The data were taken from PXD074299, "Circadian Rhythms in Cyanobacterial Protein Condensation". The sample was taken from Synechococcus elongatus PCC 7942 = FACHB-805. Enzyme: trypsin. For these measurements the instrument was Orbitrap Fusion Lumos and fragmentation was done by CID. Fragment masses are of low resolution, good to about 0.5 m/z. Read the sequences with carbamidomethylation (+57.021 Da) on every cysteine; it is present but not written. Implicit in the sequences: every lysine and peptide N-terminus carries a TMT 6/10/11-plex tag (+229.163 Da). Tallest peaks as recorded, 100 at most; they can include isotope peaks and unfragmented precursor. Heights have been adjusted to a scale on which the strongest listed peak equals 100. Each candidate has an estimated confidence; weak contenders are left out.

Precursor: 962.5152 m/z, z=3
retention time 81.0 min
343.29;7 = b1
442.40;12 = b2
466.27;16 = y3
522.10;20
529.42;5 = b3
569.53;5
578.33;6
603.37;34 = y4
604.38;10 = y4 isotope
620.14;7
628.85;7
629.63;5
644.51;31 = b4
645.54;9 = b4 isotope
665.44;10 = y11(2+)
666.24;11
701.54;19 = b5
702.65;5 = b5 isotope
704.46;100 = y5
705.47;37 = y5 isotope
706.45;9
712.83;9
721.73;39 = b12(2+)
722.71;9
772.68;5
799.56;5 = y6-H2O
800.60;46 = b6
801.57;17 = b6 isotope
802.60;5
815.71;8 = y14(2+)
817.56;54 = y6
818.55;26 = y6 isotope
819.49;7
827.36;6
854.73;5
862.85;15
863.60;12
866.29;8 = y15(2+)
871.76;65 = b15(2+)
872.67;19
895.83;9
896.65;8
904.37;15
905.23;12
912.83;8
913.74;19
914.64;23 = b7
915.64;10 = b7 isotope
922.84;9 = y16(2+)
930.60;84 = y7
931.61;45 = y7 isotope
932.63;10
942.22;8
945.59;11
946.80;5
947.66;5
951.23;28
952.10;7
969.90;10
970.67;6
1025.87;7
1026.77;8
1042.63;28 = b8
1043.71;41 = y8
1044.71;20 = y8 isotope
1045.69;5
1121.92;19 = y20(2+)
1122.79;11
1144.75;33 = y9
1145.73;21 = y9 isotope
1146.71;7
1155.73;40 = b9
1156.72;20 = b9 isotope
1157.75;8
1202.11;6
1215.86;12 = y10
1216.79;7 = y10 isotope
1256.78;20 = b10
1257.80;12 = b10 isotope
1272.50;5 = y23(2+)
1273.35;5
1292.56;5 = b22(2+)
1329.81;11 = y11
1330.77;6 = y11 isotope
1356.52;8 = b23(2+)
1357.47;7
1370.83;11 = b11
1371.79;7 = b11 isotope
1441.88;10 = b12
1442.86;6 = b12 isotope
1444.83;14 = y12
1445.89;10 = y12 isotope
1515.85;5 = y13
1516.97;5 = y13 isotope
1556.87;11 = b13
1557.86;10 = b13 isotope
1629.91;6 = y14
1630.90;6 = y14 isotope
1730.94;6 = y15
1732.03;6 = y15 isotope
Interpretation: IVSDGVNQLTNADNATILITHYQR (99%)
Modifications: only the fixed ones; Chemical formula: C122[13C]4H206N35[15N]O41; Calculated mass: 2884.5246 Da; Bonds covered: 23 of 23; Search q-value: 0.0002; Organism: Synechococcus elongatus; Order not fixed by the main ion series: none